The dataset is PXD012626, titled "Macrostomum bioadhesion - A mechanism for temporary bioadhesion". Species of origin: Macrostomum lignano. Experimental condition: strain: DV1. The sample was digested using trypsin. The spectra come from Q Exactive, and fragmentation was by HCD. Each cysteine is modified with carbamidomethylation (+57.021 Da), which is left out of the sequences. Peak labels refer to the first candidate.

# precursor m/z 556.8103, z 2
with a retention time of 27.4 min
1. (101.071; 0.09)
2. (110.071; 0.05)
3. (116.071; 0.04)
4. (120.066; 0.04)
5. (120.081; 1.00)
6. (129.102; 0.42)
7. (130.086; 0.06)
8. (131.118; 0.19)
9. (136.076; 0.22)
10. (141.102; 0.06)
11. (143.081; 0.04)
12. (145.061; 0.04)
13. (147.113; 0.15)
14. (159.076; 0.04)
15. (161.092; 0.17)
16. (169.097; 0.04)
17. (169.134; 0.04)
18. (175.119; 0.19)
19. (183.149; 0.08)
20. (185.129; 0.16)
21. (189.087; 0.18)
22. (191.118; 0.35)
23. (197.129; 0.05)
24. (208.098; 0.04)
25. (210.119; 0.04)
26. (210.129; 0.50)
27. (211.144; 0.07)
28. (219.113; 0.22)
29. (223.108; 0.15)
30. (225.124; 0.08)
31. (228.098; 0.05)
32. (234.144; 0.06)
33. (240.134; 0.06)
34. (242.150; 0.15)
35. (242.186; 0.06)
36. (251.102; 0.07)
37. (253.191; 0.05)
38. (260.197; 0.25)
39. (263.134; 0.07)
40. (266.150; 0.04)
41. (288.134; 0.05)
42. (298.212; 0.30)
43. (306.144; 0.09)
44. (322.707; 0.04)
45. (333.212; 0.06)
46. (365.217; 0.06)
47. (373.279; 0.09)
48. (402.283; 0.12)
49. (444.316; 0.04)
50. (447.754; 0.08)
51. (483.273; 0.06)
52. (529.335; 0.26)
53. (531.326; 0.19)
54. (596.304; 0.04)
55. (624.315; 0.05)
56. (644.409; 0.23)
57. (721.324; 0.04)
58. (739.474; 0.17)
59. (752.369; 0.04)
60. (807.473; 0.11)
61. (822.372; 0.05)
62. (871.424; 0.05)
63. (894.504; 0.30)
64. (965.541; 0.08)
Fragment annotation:
  175.119 y1
  402.283 y3
  531.326 y4
  644.409 y5
  322.707 y5^2
  807.473 y6
  894.504 y7
  447.754 y7^2
  965.541 y8
  483.273 y8^2
  219.113 b2
  306.144 b3
  288.134 b3-H2O
  191.118 a2
  159.076 AS internal
  223.108 SY-CO internal
  251.102 SY internal
  120.081 immonium F
  136.076 immonium Y
First choice: FASYIEKVR [almost certain]
Theoretical neutral mass: 1111.6026 Da
Precursor mass error: +3.1 ppm
Explained intensity: 44%
Residues whose order the peaks leave open: K7-V8